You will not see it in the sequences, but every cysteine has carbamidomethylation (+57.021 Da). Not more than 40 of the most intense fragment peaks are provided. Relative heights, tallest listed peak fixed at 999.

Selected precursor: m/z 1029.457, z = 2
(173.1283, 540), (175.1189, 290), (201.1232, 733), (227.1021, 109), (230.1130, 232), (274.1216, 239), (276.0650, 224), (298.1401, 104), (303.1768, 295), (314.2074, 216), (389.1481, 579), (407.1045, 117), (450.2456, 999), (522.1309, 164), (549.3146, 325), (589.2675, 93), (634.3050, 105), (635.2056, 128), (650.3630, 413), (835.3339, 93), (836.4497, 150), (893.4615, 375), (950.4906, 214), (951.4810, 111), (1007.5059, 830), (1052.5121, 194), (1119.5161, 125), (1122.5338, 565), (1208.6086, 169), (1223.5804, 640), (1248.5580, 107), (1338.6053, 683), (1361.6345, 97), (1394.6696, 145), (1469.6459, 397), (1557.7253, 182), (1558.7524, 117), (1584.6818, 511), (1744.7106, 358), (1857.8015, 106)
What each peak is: 173.13 a2; 175.12 y1; 201.12 b2; 274.12 LC internal; 276.07 CD internal; 303.18 y2; 314.21 b3; 389.15 LCD internal; 407.10 CDM internal; 450.25 y3; 522.13 CDMD internal; 549.31 y4; 589.27 b5; 650.36 y5; 835.33 b7; 836.45 y6; 893.46 y7; 950.49 y8; 1007.51 y9; 1122.53 y10; 1223.58 y11; 1338.61 y12; 1469.65 y13; 1584.68 y14; 1744.71 y15; 1857.80 y16
Candidate: TVLCDMDTDGGGWTVFQR
ID confidence: 0.99
Other candidates: none found
Chemical formula: C87H132N24O30S2
Theoretical neutral mass: 2056.8983 Da
Cleavages seen: 16 of 17

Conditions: Material from Homo sapiens was analysed. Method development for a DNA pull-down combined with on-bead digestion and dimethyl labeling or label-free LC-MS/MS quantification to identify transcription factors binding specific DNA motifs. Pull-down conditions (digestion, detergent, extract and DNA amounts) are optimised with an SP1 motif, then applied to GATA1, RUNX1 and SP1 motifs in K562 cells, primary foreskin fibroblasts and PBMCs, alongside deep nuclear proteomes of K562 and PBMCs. The sample: material: peripheral blood mononuclear cell nuclear extract; treatment: none (nuclear proteome); extract: nuclear extract, FASP digest; method: label-free, SAX fractionation; fraction: SAX pH 3. Frag. method: HCD.